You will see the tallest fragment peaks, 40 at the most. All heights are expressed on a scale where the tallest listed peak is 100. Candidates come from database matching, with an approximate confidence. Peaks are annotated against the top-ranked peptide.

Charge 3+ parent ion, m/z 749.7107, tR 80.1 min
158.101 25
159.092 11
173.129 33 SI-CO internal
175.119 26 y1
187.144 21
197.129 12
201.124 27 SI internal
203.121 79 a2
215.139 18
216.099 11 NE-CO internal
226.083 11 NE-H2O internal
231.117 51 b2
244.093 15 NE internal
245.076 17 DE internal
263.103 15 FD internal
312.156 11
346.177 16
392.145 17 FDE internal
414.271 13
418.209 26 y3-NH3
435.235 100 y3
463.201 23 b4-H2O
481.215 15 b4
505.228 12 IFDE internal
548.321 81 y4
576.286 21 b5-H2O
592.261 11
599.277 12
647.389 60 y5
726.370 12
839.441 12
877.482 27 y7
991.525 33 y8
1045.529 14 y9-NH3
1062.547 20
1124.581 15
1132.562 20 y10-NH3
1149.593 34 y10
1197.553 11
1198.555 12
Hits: {"MVYSIFDELSANETVLPYR": "90%"}
Molecular formula: C102H155N23O32S | Monoisotopic mass: 2246.0929 Da | Mass error: +7.7 ppm | Explained intensity: 77% | Backbone bonds with an ion: 9 of 18

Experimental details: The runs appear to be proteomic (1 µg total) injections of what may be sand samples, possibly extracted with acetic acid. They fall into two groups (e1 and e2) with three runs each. Cleaved with trypsin. The fragmentation method was HCD.